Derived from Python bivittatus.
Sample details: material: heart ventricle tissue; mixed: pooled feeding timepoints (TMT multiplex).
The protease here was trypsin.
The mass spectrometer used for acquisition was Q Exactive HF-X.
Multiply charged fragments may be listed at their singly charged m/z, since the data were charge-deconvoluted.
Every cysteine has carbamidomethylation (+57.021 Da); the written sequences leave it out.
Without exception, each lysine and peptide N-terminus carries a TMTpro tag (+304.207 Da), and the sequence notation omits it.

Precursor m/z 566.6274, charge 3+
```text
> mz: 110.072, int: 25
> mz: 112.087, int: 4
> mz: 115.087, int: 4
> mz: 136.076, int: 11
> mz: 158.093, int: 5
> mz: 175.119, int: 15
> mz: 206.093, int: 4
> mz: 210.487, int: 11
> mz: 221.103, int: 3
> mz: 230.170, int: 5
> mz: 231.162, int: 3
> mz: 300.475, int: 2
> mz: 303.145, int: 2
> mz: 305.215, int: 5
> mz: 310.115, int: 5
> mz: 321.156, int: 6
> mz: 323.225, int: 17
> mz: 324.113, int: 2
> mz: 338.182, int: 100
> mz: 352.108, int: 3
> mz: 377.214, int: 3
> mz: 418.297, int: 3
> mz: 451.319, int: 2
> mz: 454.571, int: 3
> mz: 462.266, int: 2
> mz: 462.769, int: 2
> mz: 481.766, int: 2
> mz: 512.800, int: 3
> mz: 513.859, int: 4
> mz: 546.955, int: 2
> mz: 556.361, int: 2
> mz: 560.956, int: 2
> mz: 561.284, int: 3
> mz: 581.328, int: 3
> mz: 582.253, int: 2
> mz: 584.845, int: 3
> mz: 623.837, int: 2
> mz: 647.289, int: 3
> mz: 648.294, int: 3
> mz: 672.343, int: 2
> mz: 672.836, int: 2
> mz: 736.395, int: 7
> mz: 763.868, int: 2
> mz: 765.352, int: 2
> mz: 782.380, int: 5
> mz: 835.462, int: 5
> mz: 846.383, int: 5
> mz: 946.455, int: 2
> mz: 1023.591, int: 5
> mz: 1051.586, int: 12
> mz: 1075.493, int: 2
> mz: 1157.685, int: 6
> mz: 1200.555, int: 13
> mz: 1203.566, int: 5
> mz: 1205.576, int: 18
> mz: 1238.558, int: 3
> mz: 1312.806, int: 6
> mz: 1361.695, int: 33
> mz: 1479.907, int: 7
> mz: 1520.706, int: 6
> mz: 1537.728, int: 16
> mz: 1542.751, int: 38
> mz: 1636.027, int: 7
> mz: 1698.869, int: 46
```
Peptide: RYEVAQHGDYR (99%)
Mass error: -0.1 ppm | Share of listed intensity explained: 42% | Backbone bonds with an ion: 7 of 10 | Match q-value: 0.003 | Protein: Syncoilin (SYNC, A0A9F3QUJ2) | Location: 168-178
Peak labels: 175.12 [y(1)] | 338.18 [y(2)] | 647.29 [y(5)] | 846.38 [y(7)] | 231.16 [b(1)^2] | 377.21 [b(3)^2] | 462.27 [b(5)^2] | 1051.59 [b(6)] | 158.09 [y(1)-NH3] | 321.16 [y(2)-NH3] | 736.40 [b(3)-NH3] | 835.46 [b(4)-NH3] | 672.34 [b(9)-NH3^2] | 1023.59 [a(6)] | 560.96 [precursor-NH3^3] | 310.12 [HGD internal] | 110.07 [imm H] | 112.09 [imm R-NH3] | 136.08 [imm Y] | 305.22 [intact tag] | 462.77 [b(5)^2 iso1]